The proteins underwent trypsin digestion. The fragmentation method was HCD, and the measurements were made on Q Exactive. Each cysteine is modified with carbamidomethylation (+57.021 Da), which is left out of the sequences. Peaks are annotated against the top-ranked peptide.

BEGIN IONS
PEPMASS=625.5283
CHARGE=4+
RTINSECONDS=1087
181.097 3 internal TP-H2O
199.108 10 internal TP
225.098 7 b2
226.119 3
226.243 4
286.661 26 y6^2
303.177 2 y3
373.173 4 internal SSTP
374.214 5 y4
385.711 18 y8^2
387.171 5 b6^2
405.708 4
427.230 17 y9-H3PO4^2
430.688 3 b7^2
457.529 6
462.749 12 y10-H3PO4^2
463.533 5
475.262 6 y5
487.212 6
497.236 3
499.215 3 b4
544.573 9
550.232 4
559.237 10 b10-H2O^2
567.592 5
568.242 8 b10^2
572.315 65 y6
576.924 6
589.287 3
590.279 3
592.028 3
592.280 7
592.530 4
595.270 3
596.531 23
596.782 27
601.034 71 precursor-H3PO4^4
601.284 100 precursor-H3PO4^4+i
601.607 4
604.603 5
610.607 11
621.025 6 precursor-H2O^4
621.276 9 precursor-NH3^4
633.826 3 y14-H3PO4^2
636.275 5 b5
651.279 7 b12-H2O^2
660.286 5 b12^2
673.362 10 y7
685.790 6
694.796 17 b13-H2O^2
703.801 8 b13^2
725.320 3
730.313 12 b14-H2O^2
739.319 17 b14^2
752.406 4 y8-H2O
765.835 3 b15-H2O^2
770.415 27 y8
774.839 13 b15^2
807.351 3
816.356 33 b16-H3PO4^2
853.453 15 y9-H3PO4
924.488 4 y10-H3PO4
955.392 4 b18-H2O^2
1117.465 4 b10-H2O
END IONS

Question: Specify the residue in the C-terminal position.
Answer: R, that is, arginine.

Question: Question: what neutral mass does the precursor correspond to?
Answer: (m/z − 1.00728) × 4 = 2498.084 Da.

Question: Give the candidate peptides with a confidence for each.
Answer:
#1 HSHHHHSSSTPSSAAT[Phospho]PTPTAGAR (99%)

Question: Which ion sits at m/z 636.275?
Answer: m/z: 636.275 | Ion: b5 | Description: the first 5 residues (HSHHH), charge 1+